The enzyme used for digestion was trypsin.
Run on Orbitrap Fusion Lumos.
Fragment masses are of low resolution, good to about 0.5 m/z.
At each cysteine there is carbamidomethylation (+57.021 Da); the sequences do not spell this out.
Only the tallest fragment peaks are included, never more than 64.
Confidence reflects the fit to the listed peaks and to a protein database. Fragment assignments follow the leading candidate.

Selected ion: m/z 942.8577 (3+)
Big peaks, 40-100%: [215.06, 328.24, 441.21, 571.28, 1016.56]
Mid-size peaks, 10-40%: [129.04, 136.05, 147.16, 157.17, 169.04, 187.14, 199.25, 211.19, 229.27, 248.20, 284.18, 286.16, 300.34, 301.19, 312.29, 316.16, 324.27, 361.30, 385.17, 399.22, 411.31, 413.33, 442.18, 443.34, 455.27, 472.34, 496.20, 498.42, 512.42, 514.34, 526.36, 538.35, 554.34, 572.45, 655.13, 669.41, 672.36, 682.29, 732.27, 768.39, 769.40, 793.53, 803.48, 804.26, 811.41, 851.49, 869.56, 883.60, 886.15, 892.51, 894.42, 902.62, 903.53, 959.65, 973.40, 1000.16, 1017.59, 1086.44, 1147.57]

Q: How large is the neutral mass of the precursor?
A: A neutral mass of 2825.551 Da follows from (m/z − 1.00728) × 3.

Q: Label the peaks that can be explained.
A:
147.16 y1
248.20 y2
361.30 y3
571.28 y5
286.16 y5++
672.36 y6
803.48 y7
902.62 y8
959.65 y9
1016.56 y10
1147.57 y11
215.06 b2
328.24 b3
441.21 b4
554.34 b5
669.41 b6
768.39 b7
869.56 b8
851.49 b8-H2O
187.14 a2
526.36 a5
442.18 b4 iso1
572.45 y5 iso1
1017.59 y10 iso1

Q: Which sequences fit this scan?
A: DVLLLDVTPLSLGIETMGGVMTPLITK, high, 99%

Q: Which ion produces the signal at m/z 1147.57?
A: m/z 1147.57 corresponds to y11, i.e. the last 11 residues (MGGVMTPLITK), charge 1+.

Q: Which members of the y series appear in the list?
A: y1, y2, y3, y5, y6, y7, y8, y9, y10 and y11.